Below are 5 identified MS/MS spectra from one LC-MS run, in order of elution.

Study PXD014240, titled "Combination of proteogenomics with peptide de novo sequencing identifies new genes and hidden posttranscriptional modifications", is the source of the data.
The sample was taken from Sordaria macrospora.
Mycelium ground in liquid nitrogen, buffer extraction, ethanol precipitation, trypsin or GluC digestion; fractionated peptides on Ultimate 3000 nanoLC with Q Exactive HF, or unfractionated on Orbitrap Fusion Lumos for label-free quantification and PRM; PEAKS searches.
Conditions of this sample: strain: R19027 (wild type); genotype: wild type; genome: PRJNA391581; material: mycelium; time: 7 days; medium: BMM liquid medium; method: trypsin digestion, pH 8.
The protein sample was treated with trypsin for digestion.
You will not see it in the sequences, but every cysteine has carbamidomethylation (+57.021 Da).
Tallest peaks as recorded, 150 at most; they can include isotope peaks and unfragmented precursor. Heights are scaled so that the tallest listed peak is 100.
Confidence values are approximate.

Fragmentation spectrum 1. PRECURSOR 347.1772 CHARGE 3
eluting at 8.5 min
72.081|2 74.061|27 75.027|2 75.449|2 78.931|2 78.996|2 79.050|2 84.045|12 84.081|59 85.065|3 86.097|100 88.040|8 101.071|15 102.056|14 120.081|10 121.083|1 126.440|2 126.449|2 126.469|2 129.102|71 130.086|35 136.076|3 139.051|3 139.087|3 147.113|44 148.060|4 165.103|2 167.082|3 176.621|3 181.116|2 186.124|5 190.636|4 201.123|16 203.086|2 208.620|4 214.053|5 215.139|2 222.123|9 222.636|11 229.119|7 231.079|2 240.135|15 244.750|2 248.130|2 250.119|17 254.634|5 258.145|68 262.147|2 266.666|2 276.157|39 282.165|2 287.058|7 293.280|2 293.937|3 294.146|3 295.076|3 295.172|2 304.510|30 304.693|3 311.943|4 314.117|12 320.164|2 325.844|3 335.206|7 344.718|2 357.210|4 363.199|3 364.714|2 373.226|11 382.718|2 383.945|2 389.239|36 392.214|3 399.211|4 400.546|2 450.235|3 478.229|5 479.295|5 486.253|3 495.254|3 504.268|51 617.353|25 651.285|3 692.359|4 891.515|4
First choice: M(ox)M(ox)KIDIEK - 99%
Explained intensity: 70% | Cleavages seen: 6 of 7 | Residues whose order the peaks leave open: none
Interpreted peaks:
86.097 → immonium L/I
129.102 → y1-H2O+
258.145 → y2-H2O+
84.081 → immonium K-NH3
504.268 → y4+
147.113 → y1+
276.157 → y2+
389.239 → y3+
130.086 → y1-NH3+
74.061 → y1++
617.353 → y5+
201.123 → int(ID-CO)
102.056 → immonium E
84.045 → immonium E-H2O
373.226 → y6++
88.040 → immonium D
229.119 → int(ID)
651.285 → b5+
295.076 → b2+
325.844 → parent-CH4SO+++
486.253 → y4-H2O+
364.714 → y6-NH3++
231.079 → b2-CH4SO+
203.086 → b3-H2O++

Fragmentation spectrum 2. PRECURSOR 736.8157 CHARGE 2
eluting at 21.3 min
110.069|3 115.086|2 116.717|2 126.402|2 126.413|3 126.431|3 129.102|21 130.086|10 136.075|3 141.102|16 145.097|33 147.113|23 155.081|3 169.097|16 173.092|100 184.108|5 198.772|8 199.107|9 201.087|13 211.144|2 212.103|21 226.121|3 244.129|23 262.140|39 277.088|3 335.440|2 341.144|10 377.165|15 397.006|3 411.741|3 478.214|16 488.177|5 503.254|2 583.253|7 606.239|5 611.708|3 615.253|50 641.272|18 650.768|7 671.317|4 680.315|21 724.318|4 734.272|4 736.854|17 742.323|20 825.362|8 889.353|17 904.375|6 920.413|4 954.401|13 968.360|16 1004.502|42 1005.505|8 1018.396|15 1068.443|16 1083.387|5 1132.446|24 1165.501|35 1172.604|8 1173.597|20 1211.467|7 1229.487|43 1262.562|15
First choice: TAAPNEM(ox)TYTDDK - 99%
Explained intensity: 74% | Cleavages seen: 11 of 12 | Residues whose order the peaks leave open: T1-A2
Interpreted peaks:
173.092 → b2+
615.253 → y10++
1229.487 → y10+
262.140 → y2+
1165.501 → y10-CH4SO+
145.097 → a2+
1132.446 → y9+
244.129 → b3+
147.113 → y1+
129.102 → y1-H2O+
212.103 → int(PN)
742.323 → y6+
641.272 → y5+
889.353 → y7+
1068.443 → y9-CH4SO+
169.097 → int(AP)
141.102 → int(AP-CO)
478.214 → y4+
1018.396 → y8+
377.165 → y3+
954.401 → y8-CH4SO+
341.144 → int(PNE)
130.086 → y1-NH3+
825.362 → y7-CH4SO+
650.768 → y11++
1211.467 → b11+
583.253 → y10-CH4SO++
184.108 → int(PN-CO)
488.177 → int(PNEM(ox))
606.239 → y10-H2O++
724.318 → y6-H2O+
226.121 → b3-H2O+
136.075 → immonium Y
155.081 → b2-H2O+

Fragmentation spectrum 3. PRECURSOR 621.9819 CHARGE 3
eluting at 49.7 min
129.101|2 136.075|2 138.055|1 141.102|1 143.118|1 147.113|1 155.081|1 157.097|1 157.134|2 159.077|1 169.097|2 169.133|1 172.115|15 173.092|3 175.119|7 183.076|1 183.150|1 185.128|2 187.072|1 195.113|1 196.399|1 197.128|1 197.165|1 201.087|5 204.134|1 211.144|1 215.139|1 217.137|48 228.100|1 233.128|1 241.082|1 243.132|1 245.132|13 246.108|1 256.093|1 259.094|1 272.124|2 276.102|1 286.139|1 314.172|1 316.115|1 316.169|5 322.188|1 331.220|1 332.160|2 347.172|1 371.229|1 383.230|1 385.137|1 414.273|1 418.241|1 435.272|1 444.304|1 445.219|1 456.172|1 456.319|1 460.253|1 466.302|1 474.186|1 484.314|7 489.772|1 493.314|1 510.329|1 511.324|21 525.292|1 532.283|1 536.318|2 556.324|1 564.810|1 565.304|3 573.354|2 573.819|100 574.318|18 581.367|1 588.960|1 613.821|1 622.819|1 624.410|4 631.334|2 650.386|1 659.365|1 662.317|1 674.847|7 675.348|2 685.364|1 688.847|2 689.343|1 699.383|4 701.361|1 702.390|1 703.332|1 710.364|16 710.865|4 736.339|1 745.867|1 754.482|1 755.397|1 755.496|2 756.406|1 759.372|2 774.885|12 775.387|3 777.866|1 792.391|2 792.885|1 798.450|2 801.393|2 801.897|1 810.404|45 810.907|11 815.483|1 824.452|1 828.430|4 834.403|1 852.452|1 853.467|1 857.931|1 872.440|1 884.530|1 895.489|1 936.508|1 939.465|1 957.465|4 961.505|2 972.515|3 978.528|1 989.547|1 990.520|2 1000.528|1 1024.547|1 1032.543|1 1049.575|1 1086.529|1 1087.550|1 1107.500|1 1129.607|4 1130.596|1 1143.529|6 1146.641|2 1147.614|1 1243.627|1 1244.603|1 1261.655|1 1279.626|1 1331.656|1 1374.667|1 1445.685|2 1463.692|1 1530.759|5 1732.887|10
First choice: MLAEASDPAYLEEIRR - 99%
Explained intensity: 73% | Cleavages seen: 13 of 15 | Residues whose order the peaks leave open: Y10-L11
Interpreted peaks:
573.819 → y9++
217.137 → a2+
810.404 → y14++
574.318 → y9++ 13C
710.364 → y12++
245.132 → b2+
774.885 → y13++
810.907 → y14++ 13C
1732.887 → y15+
175.119 → y1+
674.847 → y11++
1530.759 → y13-H2O+
201.087 → int(AE)
316.169 → b3+
1129.607 → y9-NH3+
710.865 → y12++ 13C
565.304 → y9-NH3++
775.387 → y13++ 13C
173.092 → int(AE-CO)
801.393 → y14-H2O++
185.128 → int(LA)
272.124 → int(AEA)
631.334 → y10++
798.450 → y6-NH3+
169.097 → int(PA)
157.134 → int(LA-CO)
961.505 → y7-NH3+
136.075 → immonium Y
332.160 → int(PAY)
675.348 → y11++ 13C
444.304 → y3+
685.364 → y5-NH3+
243.132 → int(LE)
314.172 → int(LAE)
489.772 → y7++
978.528 → y7+
1032.543 → y8-NH3+
141.102 → int(PA-CO)
564.810 → y9-H2O++
215.139 → int(LE-CO)
525.292 → y8++
702.390 → y5+
1331.656 → y11-NH3+
1049.575 → y8+
241.082 → int(EE-H2O)
703.332 → int(PAYLEE)
183.076 → int(AE-H2O)
259.094 → int(EE)
556.324 → y4-NH3+
1261.655 → y10+
801.897 → y14-H2O++ 13C
331.220 → y2+
159.077 → int(AS)
701.361 → y12-H2O++

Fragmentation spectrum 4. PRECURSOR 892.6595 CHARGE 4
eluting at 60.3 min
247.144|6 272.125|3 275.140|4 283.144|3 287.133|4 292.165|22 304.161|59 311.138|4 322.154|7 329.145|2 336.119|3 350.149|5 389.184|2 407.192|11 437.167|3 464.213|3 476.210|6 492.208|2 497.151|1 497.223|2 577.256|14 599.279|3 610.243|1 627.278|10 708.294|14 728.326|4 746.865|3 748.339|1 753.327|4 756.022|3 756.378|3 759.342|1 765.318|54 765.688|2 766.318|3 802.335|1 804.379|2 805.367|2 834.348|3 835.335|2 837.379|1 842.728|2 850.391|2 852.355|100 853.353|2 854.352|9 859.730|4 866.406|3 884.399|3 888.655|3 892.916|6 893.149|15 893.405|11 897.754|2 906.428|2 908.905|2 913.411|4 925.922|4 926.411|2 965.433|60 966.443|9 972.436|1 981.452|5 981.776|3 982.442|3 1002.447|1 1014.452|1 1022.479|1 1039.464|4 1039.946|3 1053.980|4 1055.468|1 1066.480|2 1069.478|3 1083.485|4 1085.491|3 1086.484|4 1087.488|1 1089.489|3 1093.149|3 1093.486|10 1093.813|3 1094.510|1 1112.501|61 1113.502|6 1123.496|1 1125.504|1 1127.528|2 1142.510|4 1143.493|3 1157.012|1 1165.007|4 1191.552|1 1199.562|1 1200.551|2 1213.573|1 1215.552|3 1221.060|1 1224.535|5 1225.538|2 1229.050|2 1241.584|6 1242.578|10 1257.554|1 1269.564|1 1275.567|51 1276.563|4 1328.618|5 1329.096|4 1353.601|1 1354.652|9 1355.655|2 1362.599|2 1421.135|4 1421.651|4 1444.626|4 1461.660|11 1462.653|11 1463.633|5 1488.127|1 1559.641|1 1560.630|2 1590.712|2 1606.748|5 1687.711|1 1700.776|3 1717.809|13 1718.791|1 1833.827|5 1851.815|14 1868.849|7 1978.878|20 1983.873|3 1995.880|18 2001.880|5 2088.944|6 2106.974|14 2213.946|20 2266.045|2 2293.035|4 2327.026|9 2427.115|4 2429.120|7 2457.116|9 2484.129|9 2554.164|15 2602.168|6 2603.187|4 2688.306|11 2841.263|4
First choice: YKDGYTGQTAGVLHDEDQKWYFLSGMTGDER - 99%
Explained intensity: 67% | Cleavages seen: 24 of 30 | Residues whose order the peaks leave open: Y1-K2, G7-Q8, H14-D15, E16-D17, G28-D29, E30-R31
Interpreted peaks:
852.355 → y8+
1112.501 → y10+
965.433 → y9+
304.161 → y2+
765.318 → y7+
1275.567 → y11+
292.165 → b2+
1978.878 → b18+
2213.946 → y18+
2554.164 → y22+
2106.974 → b19+
708.294 → y6+
577.256 → y5+
1717.809 → y14+
1462.653 → y26-NH3++
407.192 → b3+
1461.660 → y12+
627.278 → b5+
2327.026 → y19+
1354.652 → b13+
966.443 → y9+ 13C
322.154 → int(WY-CO)
476.210 → y4+
2088.944 → b19-H2O+
1241.584 → b12+
1113.502 → y10+ 13C
350.149 → int(WY)
1606.748 → b15+
2293.035 → b20+
728.326 → b6+
275.140 → b2-NH3+
1276.563 → y11+ 13C
1053.980 → b19++
913.411 → b8+
287.133 → y2-NH3+
1444.626 → y12-NH3+
925.922 → b17++
311.138 → int(YF)
1142.510 → b11+
464.213 → b4+
283.144 → int(YF-CO)
1700.776 → y14-NH3+
834.348 → y8-H2O+
336.119 → int(DGY)
437.167 → int(DGYT)
1085.491 → b10+
599.279 → a5+
766.318 → y7+ 13C
389.184 → b3-H2O+
850.391 → y14-H2O++
853.353 → y8+ 13C
1355.655 → b13+ 13C
835.335 → y8-NH3+
1213.573 → y20++
972.436 → y16-H2O++
1014.452 → b9+
610.243 → b5-NH3+
1257.554 → y11-H2O+

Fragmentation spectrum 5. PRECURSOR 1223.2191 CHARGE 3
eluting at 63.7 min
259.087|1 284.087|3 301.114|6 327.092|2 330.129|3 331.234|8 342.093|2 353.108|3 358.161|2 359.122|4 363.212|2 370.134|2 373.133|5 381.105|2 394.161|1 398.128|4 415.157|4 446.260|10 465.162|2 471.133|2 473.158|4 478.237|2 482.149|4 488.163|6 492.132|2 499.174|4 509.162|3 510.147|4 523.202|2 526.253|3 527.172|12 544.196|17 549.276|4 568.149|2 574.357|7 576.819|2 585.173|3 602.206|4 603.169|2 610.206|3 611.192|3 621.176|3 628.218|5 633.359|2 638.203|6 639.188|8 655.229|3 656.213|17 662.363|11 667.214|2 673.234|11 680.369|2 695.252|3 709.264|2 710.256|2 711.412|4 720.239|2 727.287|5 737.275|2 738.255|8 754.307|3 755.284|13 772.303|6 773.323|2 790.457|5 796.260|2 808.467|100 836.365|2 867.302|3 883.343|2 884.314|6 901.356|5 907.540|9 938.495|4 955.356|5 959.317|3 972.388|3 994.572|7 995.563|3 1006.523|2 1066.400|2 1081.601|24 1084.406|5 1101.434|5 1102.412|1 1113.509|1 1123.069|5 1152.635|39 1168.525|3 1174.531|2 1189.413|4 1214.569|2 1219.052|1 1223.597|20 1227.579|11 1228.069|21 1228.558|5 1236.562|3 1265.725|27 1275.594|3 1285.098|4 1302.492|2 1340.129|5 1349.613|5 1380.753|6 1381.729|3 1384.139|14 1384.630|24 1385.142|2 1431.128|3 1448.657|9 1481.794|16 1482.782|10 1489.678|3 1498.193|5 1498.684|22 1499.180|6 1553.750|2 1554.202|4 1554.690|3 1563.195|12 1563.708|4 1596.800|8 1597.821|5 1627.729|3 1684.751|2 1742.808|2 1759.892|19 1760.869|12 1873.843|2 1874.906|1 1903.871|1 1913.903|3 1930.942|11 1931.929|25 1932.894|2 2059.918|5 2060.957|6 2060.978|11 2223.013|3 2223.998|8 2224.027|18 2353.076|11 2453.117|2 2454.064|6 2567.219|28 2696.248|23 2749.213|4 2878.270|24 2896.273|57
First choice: ANDNEEVEAEITEYEGDYDTDIASSVPHKDALK - 99%
Explained intensity: 64% | Cleavages seen: 28 of 32 | Residues whose order the peaks leave open: A1-D3, A31-K33
Interpreted peaks:
808.467 → y7+
1152.635 → y11+
2567.219 → y23+
1265.725 → y12+
1931.929 → y18+
1081.601 → y10+
1384.630 → y25++ 13C
2878.270 → y26-H2O+
2696.248 → y24+
1759.892 → y16+
2224.027 → y20+
656.213 → b6-NH3+
544.196 → b5+
1481.794 → y14+
1384.139 → y25++
755.284 → b7-NH3+
527.172 → b5-NH3+
1227.579 → y22++
662.363 → int(PHKDAL)
2060.978 → y19+
673.234 → b6+
2353.076 → y21+
446.260 → y4+
907.540 → y8+
1448.657 → y26++
331.234 → y3+
1596.800 → y15+
574.357 → y5+
994.572 → y9+
1380.753 → y13+
301.114 → b3+
488.163 → int(DNEE)
884.314 → b8-NH3+
772.303 → b7+
955.356 → b9-NH3+
373.133 → int(NEE)
901.356 → b8+
1340.129 → y24-NH3++
1498.193 → y27++
1101.434 → b10+
790.457 → y7-H2O+
1084.406 → b10-NH3+
1554.202 → y28-NH3++
415.157 → b4+
359.122 → int(DNE)
398.128 → b4-NH3+
711.412 → y6+
549.276 → int(PHKDA)
330.129 → int(EAE)
284.087 → b3-NH3+
754.307 → b7-H2O+
1168.525 → y21-NH3++
1275.594 → y23-NH3++
972.388 → b9+
655.229 → b6-H2O+
1913.903 → y18-H2O+
1489.678 → y27-NH3++
523.202 → int(TEYE)
576.819 → y11++
363.212 → int(PHK)
465.162 → int(YEGD)
633.359 → y12++
1385.142 → y25++ 13C2
358.161 → int(EEV)
883.343 → b8-H2O+
478.237 → int(PHKD)
1219.052 → y22-NH3++
1874.906 → y17+
394.161 → int(TEY)